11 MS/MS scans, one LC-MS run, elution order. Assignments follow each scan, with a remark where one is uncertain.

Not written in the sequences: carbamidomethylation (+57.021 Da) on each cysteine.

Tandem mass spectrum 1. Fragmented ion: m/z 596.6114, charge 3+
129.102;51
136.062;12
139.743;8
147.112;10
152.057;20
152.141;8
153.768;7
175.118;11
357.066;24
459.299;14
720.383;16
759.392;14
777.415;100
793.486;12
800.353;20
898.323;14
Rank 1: KSTGDS[+79.9663]QNLGSSSPSKK (35%); else KS[+79.9663]TGDSQNLGSSSPSKK (35%); else KST[+79.9663]GDSQNLGSSSPSKK (20%)
Localization is not certain.
From protein: Growth arrest-specific protein 7 (GAS7, O60861)
Protein's organism: Homo sapiens
Precursor neutral mass: 1786.812 Da
Ion assignments for the first candidate:
- 147.112: y1
- 459.299: y4
- 720.383: y7
- 777.415: y8
- 898.323: b8
- 129.102: y1-H2O
- 759.392: y8-H2O
- 800.353: b8-H3PO4

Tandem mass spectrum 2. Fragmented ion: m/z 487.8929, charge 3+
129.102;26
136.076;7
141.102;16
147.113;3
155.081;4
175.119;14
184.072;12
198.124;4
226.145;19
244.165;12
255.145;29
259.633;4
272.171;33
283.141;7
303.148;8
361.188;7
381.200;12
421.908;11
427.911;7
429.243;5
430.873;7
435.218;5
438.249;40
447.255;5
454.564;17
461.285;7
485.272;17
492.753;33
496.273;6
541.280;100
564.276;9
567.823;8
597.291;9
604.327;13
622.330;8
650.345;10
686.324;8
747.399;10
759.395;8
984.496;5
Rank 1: GGS[+79.9663]VPPQHHPSGPK (99%)
Monoisotopic mass: 1460.6562 Da
Cleavages seen: 7 of 13
From protein: Sorting nexin-18 (SNX18, Q96RF0)
Protein's organism: Homo sapiens
Precursor neutral mass: 1460.657 Da
Ion assignments:
- 147.113: y1
- 244.165: y2
- 485.272: y5
- 622.330: y6
- 759.395: y7
- 984.496: y9
- 492.753: y9^2
- 541.280: y10^2
- 129.102: y1-H2O
- 435.218: y8-H2O^2
- 184.072: b3-H3PO4
- 283.141: b4-H3PO4
- 597.291: int PPQHH

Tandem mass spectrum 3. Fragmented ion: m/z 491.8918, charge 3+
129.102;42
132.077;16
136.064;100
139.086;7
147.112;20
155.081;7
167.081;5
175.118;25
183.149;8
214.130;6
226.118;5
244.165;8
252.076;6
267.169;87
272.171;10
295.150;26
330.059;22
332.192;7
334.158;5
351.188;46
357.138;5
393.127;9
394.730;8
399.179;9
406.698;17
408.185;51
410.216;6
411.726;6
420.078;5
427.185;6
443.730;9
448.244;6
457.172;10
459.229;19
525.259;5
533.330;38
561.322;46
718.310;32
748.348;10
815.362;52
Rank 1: GRHPLPGSDS[+79.9663]QSR (50%); else GRHPLPGSDSQS[+79.9663]R (25%); else GRHPLPGS[+79.9663]DSQSR (20%)
Localization is not certain.
From protein: Cell division cycle-associated protein 7 (CDCA7, Q9BWT1)
Protein's organism: Homo sapiens
Precursor neutral mass: 1472.654 Da
Ion assignments for the first candidate:
- 175.118: y1
- 457.172: y8^2
- 214.130: b2
- 351.188: b3
- 448.244: b4
- 561.322: b5
- 459.229: b9^2
- 718.310: y7-H3PO4
- 815.362: y8-H3PO4
- 408.185: y8-H3PO4^2
- 334.158: b3-NH3
- 533.330: a5
- 357.138: int PGSD

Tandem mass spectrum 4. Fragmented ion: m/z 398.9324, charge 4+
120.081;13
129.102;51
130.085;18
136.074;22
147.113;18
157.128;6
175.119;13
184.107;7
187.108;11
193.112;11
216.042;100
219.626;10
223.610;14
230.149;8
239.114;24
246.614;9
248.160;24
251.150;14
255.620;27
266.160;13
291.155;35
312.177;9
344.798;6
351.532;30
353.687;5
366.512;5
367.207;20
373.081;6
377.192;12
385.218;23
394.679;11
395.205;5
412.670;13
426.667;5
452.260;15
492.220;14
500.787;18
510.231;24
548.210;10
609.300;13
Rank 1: HKEDVY[+79.9663]ENLHTK (99%)
Monoisotopic mass: 1591.7032 Da
Cleavages seen: 9 of 11
From protein: Tyrosine-protein phosphatase non-receptor type 6 (PTPN6, P29350)
Protein's organism: Homo sapiens
Precursor neutral mass: 1591.700 Da
Ion assignments:
- 147.113: y1
- 248.160: y2
- 385.218: y3
- 193.112: y3^2
- 266.160: b2
- 395.205: b3
- 510.231: b4
- 255.620: b4^2
- 609.300: b5
- 426.667: b6^2
- 548.210: b8^2
- 129.102: y1-H2O
- 130.085: y1-NH3
- 230.149: y2-H2O
- 184.107: y3-H2O^2
- 377.192: b3-H2O
- 492.220: b4-H2O
- 246.614: b4-H2O^2
- 367.207: a3
- 394.679: precursor-NH3^4
- 239.114: int HT
- 251.150: int LH
- 373.081: int Y[+79.9663]E
- 136.074: immonium Y
- 216.042: immonium Y(ph)

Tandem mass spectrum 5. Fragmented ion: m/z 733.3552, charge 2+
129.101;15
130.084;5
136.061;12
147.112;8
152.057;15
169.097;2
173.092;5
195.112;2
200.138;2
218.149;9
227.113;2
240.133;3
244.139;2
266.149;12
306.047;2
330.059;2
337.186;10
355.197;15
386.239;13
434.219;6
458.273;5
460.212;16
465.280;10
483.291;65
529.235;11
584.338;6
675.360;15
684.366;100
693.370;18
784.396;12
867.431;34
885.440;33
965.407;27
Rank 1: SRTDS[+79.9663]LAATPPAAK (98%)
Monoisotopic mass: 1464.6974 Da
Cleavages seen: 7 of 13
From protein: Insulin receptor substrate 2 (IRS2, Q9Y4H2)
Protein's organism: Homo sapiens
Precursor neutral mass: 1464.696 Da
Ion assignments:
- 147.112: y1
- 218.149: y2
- 386.239: y4
- 483.291: y5
- 584.338: y6
- 244.139: b2
- 460.212: b4
- 129.101: y1-H2O
- 130.084: y1-NH3
- 200.138: y2-H2O
- 355.197: y8-NH3^2
- 227.113: b2-NH3
- 529.235: b5-H3PO4
- 784.396: b8-H3PO4
- 885.440: b9-H3PO4
- 965.407: b9-H2O
- 684.366: precursor-H3PO4^2
- 169.097: int PA
- 173.092: int AT
- 195.112: int PP
- 240.133: int PAA
- 266.149: int PPA
- 337.186: int PPAA

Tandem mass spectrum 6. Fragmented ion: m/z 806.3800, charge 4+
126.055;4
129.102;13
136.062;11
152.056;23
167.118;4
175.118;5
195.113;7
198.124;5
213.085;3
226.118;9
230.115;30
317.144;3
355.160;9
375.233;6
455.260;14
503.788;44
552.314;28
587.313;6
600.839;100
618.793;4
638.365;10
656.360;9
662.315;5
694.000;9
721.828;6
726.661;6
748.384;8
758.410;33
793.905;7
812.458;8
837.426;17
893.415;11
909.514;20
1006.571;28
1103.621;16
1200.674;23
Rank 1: TKS[+79.9663]KGS[+79.9663]LEITESQSADAEPPPPPKPDLSR (25%); else T[+79.9663]KSKGS[+79.9663]LEITESQSADAEPPPPPKPDLSR (25%); else T[+79.9663]KS[+79.9663]KGSLEITESQSADAEPPPPPKPDLSR (25%)
Localization is not certain.
Precursor neutral mass: 3221.491 Da
Ion assignments for the first candidate:
- 175.118: y1
- 375.233: y3
- 587.313: y5
- 812.458: y7
- 909.514: y8
- 455.260: y8^2
- 1006.571: y9
- 503.788: y9^2
- 1103.621: y10
- 552.314: y10^2
- 1200.674: y11
- 600.839: y11^2
- 793.905: y15^2
- 837.426: y16^2
- 656.360: y12-H2O^2
- 893.415: b8-H3PO4
- 618.793: b11-H3PO4^2
- 662.315: b12-H3PO4^2
- 167.118: int PP-CO
- 195.113: int PP
- 213.085: int PD

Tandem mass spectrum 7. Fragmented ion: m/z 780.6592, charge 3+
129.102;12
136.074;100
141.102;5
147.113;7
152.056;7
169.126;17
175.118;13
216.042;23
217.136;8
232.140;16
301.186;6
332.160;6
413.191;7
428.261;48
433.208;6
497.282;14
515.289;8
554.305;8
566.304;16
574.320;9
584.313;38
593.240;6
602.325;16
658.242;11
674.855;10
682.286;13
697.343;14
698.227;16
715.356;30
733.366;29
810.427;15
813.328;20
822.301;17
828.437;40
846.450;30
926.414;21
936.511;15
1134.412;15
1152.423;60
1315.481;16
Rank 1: APYTCGGDSDQYVLMSS[+79.9663]PVGR (85%); else APYTCGGDSDQYVLMS[+79.9663]SPVGR (15%)
Localization is not certain.
Monoisotopic mass: 2338.9599 Da
Cleavages seen: 12 of 20
From protein: Insulin receptor substrate 2 (IRS2, Q9Y4H2)
Protein's organism: Homo sapiens
Precursor neutral mass: 2338.956 Da
Ion assignments for the first candidate:
- 175.118: y1
- 232.140: y2
- 428.261: y4
- 682.286: y6
- 813.328: y7
- 926.414: y8
- 332.160: b3
- 433.208: b4
- 593.240: b5
- 822.301: b8
- 1152.423: b11
- 1315.481: b12
- 497.282: y5-H3PO4
- 584.313: y6-H3PO4
- 715.356: y7-H3PO4
- 828.437: y8-H3PO4
- 1134.412: b11-H2O
- 141.102: a2
- 136.074: immonium Y

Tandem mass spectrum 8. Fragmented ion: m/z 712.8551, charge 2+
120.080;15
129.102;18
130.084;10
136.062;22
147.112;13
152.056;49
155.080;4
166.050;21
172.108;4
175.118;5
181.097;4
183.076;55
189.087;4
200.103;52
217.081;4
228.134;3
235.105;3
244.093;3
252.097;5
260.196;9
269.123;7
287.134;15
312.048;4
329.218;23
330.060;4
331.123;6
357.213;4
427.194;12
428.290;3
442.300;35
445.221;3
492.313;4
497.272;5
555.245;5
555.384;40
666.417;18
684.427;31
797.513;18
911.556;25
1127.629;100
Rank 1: AQSENLELLS[+79.9663]LK (99%)
Monoisotopic mass: 1423.6960 Da
Cleavages seen: 5 of 11
From protein: Hyccin (HYCC1, Q9BYI3)
Protein's organism: Homo sapiens
Precursor neutral mass: 1423.696 Da
Ion assignments:
- 147.112: y1
- 260.196: y2
- 427.194: y3
- 200.103: b2
- 287.134: b3
- 129.102: y1-H2O
- 130.084: y1-NH3
- 329.218: y3-H3PO4
- 442.300: y4-H3PO4
- 555.384: y5-H3PO4
- 684.427: y6-H3PO4
- 797.513: y7-H3PO4
- 911.556: y8-H3PO4
- 1127.629: y10-H3PO4
- 183.076: b2-NH3
- 269.123: b3-H2O
- 172.108: a2
- 189.087: int SE-CO
- 217.081: int SE
- 228.134: int NL
- 244.093: int EN
- 331.123: int SEN

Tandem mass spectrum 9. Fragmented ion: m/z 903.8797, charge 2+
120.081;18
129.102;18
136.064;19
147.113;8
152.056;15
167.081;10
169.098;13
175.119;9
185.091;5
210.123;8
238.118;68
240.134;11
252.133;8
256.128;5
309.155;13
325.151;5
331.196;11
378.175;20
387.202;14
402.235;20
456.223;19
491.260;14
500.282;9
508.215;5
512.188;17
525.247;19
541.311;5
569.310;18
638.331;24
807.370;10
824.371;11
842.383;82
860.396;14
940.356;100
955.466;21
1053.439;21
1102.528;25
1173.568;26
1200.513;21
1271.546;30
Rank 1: LSS[+79.9663]PAAFLPACNS[+79.9663]PSK (65%); else LS[+79.9663]SPAAFLPACNS[+79.9663]PSK (20%)
Localization is not certain.
From protein: C2 domain-containing protein 5 (C2CD5, Q86YS7)
Protein's organism: Homo sapiens
Precursor neutral mass: 1805.745 Da
Ion assignments for the first candidate:
- 147.113: y1
- 331.196: y3
- 940.356: y8
- 1053.439: y9
- 1200.513: y10
- 1271.546: y11
- 129.102: y1-H2O
- 842.383: y8-H3PO4
- 955.466: y9-H3PO4
- 1102.528: y10-H3PO4
- 1173.568: y11-H3PO4
- 167.081: int PS-H2O
- 169.098: int PA
- 185.091: int PS
- 240.134: int PAA
- 387.202: int PAAF
- 500.282: int PAAFL
- 120.081: immonium F

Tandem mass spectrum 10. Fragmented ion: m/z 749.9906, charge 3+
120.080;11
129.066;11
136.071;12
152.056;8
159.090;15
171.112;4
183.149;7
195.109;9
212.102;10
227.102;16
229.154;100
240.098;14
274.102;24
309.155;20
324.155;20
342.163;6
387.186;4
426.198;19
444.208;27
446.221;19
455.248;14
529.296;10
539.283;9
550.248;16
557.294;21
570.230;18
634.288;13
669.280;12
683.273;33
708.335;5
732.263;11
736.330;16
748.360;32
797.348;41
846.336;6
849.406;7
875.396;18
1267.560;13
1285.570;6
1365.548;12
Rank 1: ADTKAQTDIDS[+79.9663]PQNLVT[+79.9663]DR (45%); else ADTKAQT[+79.9663]DIDSPQNLVT[+79.9663]DR (5%)
Localization is not certain.
Precursor neutral mass: 2246.950 Da
Ion assignments for the first candidate:
- 570.230: y4
- 342.163: y5^2
- 797.348: y6

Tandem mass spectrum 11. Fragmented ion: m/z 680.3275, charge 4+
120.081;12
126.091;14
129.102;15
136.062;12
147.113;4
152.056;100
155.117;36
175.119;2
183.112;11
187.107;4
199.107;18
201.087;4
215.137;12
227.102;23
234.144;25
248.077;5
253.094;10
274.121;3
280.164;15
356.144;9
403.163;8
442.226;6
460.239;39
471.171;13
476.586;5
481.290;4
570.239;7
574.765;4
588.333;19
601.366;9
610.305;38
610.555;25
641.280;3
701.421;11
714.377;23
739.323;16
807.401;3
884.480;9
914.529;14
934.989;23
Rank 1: S[+79.9663]LPEEDVAEIQHAEEFLIKPESK (90%)
Monoisotopic mass: 2717.2837 Da
Cleavages seen: 9 of 22
From protein: H/ACA ribonucleoprotein complex subunit DKC1 (DKC1, O60832)
Protein's organism: Homo sapiens
Precursor neutral mass: 2717.281 Da
Ion assignments:
- 147.113: y1
- 234.144: y2
- 460.239: y4
- 588.333: y5
- 701.421: y6
- 481.290: y8^2
- 714.377: y12^2
- 476.586: y12^3
- 934.989: y16^2
- 610.305: y21^4
- 129.102: y1-H2O
- 442.226: y4-H2O
- 183.112: b2-H3PO4
- 280.164: b3-H3PO4
- 253.094: a2
- 356.144: int PEE
- 471.171: int PEED
- 570.239: int PEEDV
- 641.280: int PEEDVA
- 120.081: immonium F
- 610.555: y21^4 M+1

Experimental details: organism=Homo sapiens. enzyme=trypsin. Acquired on Q Exactive Plus.